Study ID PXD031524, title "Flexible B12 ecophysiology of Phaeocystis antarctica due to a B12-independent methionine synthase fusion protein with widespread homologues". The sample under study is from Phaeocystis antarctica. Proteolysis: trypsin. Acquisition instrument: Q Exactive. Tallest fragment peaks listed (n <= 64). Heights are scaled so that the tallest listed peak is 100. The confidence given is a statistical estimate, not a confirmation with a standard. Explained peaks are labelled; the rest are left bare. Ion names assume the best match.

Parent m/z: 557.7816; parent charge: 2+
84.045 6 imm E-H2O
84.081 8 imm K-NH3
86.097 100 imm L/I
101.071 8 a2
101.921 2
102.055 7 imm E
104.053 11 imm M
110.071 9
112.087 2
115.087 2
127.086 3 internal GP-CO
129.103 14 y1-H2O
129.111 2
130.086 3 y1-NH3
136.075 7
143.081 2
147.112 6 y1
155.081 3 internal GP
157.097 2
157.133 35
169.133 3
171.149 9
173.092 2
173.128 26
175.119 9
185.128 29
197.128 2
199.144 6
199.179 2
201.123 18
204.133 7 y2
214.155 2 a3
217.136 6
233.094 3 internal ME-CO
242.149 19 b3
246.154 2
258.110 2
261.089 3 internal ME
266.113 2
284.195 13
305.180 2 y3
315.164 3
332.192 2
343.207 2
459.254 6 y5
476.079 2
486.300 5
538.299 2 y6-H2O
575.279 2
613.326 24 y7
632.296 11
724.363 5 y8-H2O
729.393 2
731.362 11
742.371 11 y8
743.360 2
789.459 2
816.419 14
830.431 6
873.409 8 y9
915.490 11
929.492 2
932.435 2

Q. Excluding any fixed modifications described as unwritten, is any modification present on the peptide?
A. Modifications to report: none.

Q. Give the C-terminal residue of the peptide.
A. K (lysine).

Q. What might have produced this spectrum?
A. {"GAIMEGPPGTGK": "confident, 99%"}
Probable co-eluting peptide: AIVVVGNEQGK/2 at m/z 557.32, with b2 185.128, b3 284.195, y3 332.192, y5 575.279, y6 632.296, y7 731.362, y8 830.431